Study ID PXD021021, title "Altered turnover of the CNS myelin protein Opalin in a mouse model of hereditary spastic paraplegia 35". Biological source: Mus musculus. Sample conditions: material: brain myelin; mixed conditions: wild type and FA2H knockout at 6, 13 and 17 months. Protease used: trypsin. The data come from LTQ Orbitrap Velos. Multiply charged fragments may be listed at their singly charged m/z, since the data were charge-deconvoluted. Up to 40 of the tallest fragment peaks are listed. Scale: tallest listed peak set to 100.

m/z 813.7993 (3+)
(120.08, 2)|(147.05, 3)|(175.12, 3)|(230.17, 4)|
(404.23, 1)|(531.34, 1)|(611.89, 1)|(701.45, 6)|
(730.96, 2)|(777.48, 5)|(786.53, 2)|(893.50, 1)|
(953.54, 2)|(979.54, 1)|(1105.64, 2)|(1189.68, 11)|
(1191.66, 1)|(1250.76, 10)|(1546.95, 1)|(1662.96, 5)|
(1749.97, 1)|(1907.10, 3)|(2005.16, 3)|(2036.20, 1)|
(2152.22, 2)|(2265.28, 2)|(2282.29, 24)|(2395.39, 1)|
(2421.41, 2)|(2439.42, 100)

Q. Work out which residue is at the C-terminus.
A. Residue: arginine (R).

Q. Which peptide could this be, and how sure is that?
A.
* [TMT6plex]-C[Propionamide]QFTLK[TMT6plex]PISDSVGVFLR | confident

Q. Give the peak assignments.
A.
175.12	y(1)
777.48	y(7)
979.54	y(9)
1189.68	y(11)
1546.95	y(12)
2036.20	y(16)
404.23	b(1)
893.50	b(5)
1250.76	b(6)
730.96	b(8)(2+)
1662.96	b(10)
1749.97	b(11)
953.54	b(13)(2+)
2005.16	b(14)
2152.22	b(15)
2265.28	b(16)
2439.42	precursor
120.08	immonium F
230.17	whole tag

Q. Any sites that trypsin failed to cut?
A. No.